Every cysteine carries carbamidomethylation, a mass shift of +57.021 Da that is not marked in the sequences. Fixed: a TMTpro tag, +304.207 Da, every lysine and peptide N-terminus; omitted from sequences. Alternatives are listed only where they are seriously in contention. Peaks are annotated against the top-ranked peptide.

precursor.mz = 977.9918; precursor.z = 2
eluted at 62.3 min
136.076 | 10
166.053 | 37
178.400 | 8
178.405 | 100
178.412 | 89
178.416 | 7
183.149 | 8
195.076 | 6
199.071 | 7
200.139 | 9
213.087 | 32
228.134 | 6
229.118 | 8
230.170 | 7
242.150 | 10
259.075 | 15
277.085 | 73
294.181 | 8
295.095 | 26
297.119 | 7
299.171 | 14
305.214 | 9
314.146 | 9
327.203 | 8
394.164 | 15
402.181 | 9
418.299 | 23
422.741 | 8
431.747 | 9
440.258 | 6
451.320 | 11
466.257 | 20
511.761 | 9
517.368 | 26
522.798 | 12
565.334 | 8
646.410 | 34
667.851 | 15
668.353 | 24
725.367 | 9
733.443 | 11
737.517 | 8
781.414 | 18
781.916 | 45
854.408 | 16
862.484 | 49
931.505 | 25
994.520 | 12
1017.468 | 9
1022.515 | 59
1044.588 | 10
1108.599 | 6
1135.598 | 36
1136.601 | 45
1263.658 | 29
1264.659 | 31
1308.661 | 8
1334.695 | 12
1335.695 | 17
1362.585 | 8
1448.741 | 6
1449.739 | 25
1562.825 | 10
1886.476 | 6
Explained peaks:
y1 +M(ox): 166.053
y2 +E: 295.095
y3 +V: 394.164
b1 +L: 418.299
b2 +V: 517.368
b3 +E: 646.410
b4 +S: 733.443
b5 +E: 862.484
b6 +C: 1022.515
b7 +L: 1135.598
b8 +Q: 1263.658
b9 +A: 1334.695
b10 +N: 1448.741
y2-H2O: 277.085
a6: 994.520
ANL internal: 299.171
QAN internal: 314.146
NLV internal: 327.203
CLQ internal: 402.181
cleaved tag: 305.214
b7 iso1: 1136.601
b8 iso1: 1264.659
b9 iso1: 1335.695
Candidate: LVESECLQANLVEM(ox) 99%
PTMs: oxidation on M14
Molecular formula: C76[13C]7H140N18[15N]2O29S2
Mass error: -1.1 ppm
Intensity explained: 47%
Backbone bonds with an ion: 13 of 13
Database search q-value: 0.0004
Source protein: Thioredoxin domain-containing protein 17 (TXNDC17, Q9BRA2)
Residues: 105-118
Organism: Homo sapiens
Order not fixed by the main ion series: none

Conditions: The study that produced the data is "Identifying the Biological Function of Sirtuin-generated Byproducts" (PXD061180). The sample originates from Homo sapiens. Recorded for this sample: strain: HCT116; material: cell lysate; extract: soluble fraction after 48-58 °C heat gradient; multiplexed treatments: water control, O-acetyl-ADP-ribose, ADP-ribose, nicotinamide, NAD, AMP (1 mM each). Digestion enzyme: trypsin. Instrument: Orbitrap Fusion Lumos, HCD.